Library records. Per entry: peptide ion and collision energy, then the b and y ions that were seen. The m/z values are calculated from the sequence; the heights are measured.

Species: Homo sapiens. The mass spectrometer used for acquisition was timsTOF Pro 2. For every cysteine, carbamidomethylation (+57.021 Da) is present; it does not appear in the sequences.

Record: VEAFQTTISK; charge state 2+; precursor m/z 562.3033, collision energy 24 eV
- 895.488 | 100 [y8]
- 824.451 | 99 [y7]
- 229.118 | 88 [b2]
- 677.383 | 55 [y6]
- 777.378 | 28 [b7]

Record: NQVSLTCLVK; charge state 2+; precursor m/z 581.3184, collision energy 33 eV
- 519.296 | 100 [y4]
- 820.460 | 85 [y7]
- 919.528 | 85 [y8]
- 620.344 | 80 [y5]
- 342.177 | 56 [b3]
- 359.265 | 55 [y3]
- 733.428 | 52 [y6]
- 243.109 | 42 [b2]

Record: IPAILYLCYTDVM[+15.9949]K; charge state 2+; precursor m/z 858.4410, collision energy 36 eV
- 508.349 | 100 [b5]
- 1045.469 | 90 [y8]
- 772.355 | 88 [y6]
- 784.497 | 86 [b7]
- 508.244 | 81 [y4]
- 282.181 | 71 [b3]
- 932.385 | 60 [y7]
- 395.265 | 59 [b4]
- 944.527 | 48 [b8]
- 671.413 | 47 [b6]
- 1505.738 | 44 [y12]
- 1321.617 | 44 [y10]
- 1208.533 | 39 [y9]
- 609.291 | 19 [y5]

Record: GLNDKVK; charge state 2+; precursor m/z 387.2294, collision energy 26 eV
- 489.303 | 100 [y4]
- 603.346 | 76 [y5]
- 246.181 | 69 [y2]
- 374.276 | 68 [y3]
- 627.346 | 46 [b6]
- 400.183 | 26 [b4]

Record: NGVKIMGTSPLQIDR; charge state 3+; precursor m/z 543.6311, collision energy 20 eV
- 741.425 | 100 [y6]
- 531.289 | 99 [y4]
- 403.230 | 91 [y3]
- 371.216 | 89 [y6(2+)]
- 613.832 | 85 [b12(2+)]
- 670.374 | 84 [b13(2+)]
- 679.877 | 83 [y12(2+)]
- 465.256 | 81 [y8(2+)]
- 644.373 | 76 [y5]
- 757.922 | 72 [y14(2+)]
- 444.734 | 71 [b9(2+)]
- 700.381 | 63 [b7]
- 801.429 | 59 [b8]
- 828.457 | 58 [y7]
- 290.146 | 56 [y2]
- 888.461 | 36 [b9]
- 986.527 | 30 [y9]

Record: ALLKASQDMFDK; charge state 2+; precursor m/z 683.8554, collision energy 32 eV
- 262.140 | 100 [y2]
- 827.462 | 76 [b8]
- 941.403 | 68 [y8]
- 409.208 | 60 [y3]
- 783.334 | 56 [y6]
- 540.249 | 55 [y4]
- 870.366 | 49 [y7]
- 1105.571 | 46 [b10]
- 1069.498 | 44 [y9]
- 497.345 | 36 [b5]
- 1182.582 | 20 [y10]

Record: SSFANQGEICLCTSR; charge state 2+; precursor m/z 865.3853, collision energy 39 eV
- 262.151 | 100 [y2]
- 523.229 | 90 [y4]
- 322.140 | 88 [b3]
- 636.313 | 87 [y5]
- 393.177 | 75 [b4]
- 1337.594 | 74 [y11]
- 1223.551 | 59 [y10]
- 507.220 | 58 [b5]
- 796.344 | 53 [y6]
- 635.278 | 50 [b6]
- 1038.471 | 47 [y8]
- 692.300 | 46 [b7]
- 1095.492 | 43 [y9]
- 909.428 | 38 [y7]
- 821.342 | 22 [b8]

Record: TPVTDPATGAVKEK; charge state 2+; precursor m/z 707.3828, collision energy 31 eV
- 900.515 | 100 [y9]
- 514.251 | 77 [b5]
- 682.341 | 60 [b7]
- 1215.658 | 52 [y12]
- 911.447 | 47 [b10]
- 732.425 | 39 [y7]
- 783.388 | 39 [b8]
- 1010.515 | 38 [b11]
- 1015.542 | 38 [y10]
- 1116.589 | 28 [y11]
- 631.377 | 26 [y6]

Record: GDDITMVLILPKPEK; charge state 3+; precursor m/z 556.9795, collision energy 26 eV
- 634.886 | 100 [y11(2+)]
- 584.362 | 70 [y10(2+)]
- 598.356 | 69 [y5]
- 469.308 | 62 [y8(2+)]
- 518.842 | 58 [y9(2+)]
- 356.224 | 52 [y6(2+)]
- 691.428 | 47 [y12(2+)]
- 937.608 | 47 [y8]
- 401.167 | 42 [b4]
- 711.440 | 41 [y6]
- 373.208 | 38 [y3]
- 1268.765 | 38 [y11]
- 748.941 | 38 [y13(2+)]
- 1036.677 | 38 [y9]
- 633.255 | 36 [b6]
- 288.083 | 34 [b3]
- 502.214 | 29 [b5]
- 958.491 | 29 [b9]
- 1167.717 | 29 [y10]
- 732.323 | 26 [b7]
- 845.407 | 25 [b8]
- 697.392 | 16 [b13(2+)]
- 824.524 | 15 [y7]

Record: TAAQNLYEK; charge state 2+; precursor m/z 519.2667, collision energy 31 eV
- 276.155 | 100 [y2]
- 865.441 | 94 [y7]
- 666.346 | 57 [y5]
- 244.129 | 56 [b3]
- 794.404 | 49 [y6]
- 552.303 | 46 [y4]
- 599.315 | 43 [b6]
- 439.219 | 38 [y3]
- 936.479 | 36 [y8]

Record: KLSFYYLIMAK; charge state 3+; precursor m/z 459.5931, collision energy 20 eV
- 462.274 | 100 [y4]
- 349.190 | 62 [y3]
- 639.350 | 59 [b5]
- 802.413 | 52 [b6]
- 476.287 | 47 [b4]
- 901.485 | 40 [y7]
- 458.252 | 39 [b7(2+)]
- 915.497 | 23 [b7]
- 575.359 | 22 [y5]
- 738.422 | 19 [y6]

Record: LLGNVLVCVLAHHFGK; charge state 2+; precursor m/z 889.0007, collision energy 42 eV
- 488.262 | 100 [y4]
- 809.442 | 79 [y7]
- 1167.609 | 79 [y10]
- 696.358 | 67 [y6]
- 1152.681 | 61 [b11]
- 398.240 | 59 [b4]
- 1280.693 | 58 [y11]
- 1068.541 | 57 [y9]
- 497.308 | 54 [b5]
- 610.392 | 49 [b6]
- 1289.740 | 39 [b12]
- 709.461 | 36 [b7]
- 968.560 | 28 [b9]
- 908.510 | 15 [y8]